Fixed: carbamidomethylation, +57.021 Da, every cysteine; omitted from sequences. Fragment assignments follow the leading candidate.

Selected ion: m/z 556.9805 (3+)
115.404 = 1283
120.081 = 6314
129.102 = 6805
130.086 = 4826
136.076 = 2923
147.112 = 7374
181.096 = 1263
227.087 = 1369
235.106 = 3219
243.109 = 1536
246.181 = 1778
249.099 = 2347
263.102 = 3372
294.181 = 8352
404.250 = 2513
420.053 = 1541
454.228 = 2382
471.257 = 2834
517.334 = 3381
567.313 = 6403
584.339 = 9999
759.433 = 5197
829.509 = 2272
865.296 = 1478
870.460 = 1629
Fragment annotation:
m/z 147.112: y1
m/z 246.181: y2
m/z 404.250: y4
m/z 517.334: y5
m/z 759.433: y7
m/z 471.257: b4
m/z 584.339: b5
m/z 129.102: y1-H2O
m/z 130.086: y1-NH3
m/z 870.460: y8-NH3
m/z 454.228: b4-NH3
m/z 567.313: b5-NH3
m/z 243.109: internal-QN
Sequence: KLDNIPTQNQISAVK - confident
Molecular formula: C72H125N21O24; Error: -0.6 ppm; Intensity explained: 61%; Bond coverage: 7 of 14; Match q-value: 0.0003; Protein: MG2 domain-containing protein (Fjoh_1434, A5FK07); Protein's organism: Flavobacterium johnsoniae; Measured neutral mass: 1667.920 Da

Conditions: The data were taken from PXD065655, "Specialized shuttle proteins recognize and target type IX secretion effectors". Sample species: Flavobacterium johnsoniae. The digestion used trypsin. Which instrument? Q Exactive Plus. Processing: isotope clusters collapsed and converted to charge 1; other peaks left as measured.